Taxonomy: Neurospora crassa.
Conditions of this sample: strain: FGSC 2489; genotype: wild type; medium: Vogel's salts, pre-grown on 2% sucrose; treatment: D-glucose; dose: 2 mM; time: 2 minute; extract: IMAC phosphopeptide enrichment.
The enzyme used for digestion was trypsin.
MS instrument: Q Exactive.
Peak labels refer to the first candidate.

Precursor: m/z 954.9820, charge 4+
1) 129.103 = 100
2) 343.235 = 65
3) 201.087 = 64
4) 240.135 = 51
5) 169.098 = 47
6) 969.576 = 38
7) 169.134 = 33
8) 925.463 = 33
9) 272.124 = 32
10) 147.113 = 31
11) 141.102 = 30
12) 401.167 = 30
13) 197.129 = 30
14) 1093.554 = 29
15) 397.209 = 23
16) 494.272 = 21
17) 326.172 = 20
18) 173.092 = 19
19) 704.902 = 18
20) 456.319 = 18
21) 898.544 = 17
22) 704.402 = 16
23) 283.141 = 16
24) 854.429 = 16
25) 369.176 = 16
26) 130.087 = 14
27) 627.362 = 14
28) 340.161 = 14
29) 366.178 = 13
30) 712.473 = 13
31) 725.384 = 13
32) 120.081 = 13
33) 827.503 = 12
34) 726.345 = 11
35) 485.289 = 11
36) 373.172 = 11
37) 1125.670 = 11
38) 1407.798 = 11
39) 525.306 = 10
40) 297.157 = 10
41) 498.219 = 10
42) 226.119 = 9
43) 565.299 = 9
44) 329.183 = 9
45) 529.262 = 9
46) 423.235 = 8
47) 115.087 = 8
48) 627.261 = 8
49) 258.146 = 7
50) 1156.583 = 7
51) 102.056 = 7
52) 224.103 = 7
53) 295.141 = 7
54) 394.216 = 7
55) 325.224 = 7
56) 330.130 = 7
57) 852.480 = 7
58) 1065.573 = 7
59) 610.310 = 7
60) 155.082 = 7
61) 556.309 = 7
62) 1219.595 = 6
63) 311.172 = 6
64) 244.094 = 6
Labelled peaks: 147.113 [y1 +K], 343.235 [y3 +PV], 456.319 [y4 +L], 712.473 [y6 +QK], 827.503 [y7 +D], 898.544 [y8 +A], 969.576 [y9 +A], 485.289 [y9 2+], 1125.670 [y11 +GV], 1407.798 [y14 +PAN], 704.402 [y14 2+], 852.480 [y18 2+], 201.087 [b2 +AE], 272.124 [b3 +A], 401.167 [b4 +E], 529.262 [b5 +K], 725.384 [b7 +PV], 854.429 [b8 +E], 925.463 [b9 +A], 1093.554 [b11 +PA], 129.103 [y1-H2O], 130.087 [y1-NH3], 325.224 [y3-H2O], 1156.583 [b24-H3PO4 2+], 173.092 [a2], 373.172 [a4], 141.102 [int. AP-CO], 155.082 [int. PG], 169.098 [int. AP], 169.134 [int. PV-CO], 197.129 [int. PV], 226.119 [int. PGA], 240.135 [int. APA], 244.094 [int. DQ], 258.146 [int. EK], 283.141 [int. PAN], 297.157 [int. PGAA], 311.172 [int. APAA], 326.172 [int. PVE], 329.183 [int. AEK], 330.130 [int. EAE], 340.161 [int. PANG], 369.176 [int. EAPA], 397.209 [int. PVEA], 498.219 [int. PAAEE], 565.299 [int. PVEAPA], 627.261 [int. PAAEEE], 102.056 [Imm-E], 704.902 [y14 2+ M+1]
Top candidate: AEAEKPVEAPAPAAEEEVKS[Phospho]PGAAPANGVAADQKLPVK, 90%
Error: +0.2 ppm | Cleavages seen: 18 of 37 | Taxon: Neurospora crassa | Neutral mass: 3815.899 Da | Residues whose order the peaks leave open: A1-E2, P6-V7, P10-A11, P12-S20, P21-A24, P25-N27, G28-V29, Q33-K34, P36-V37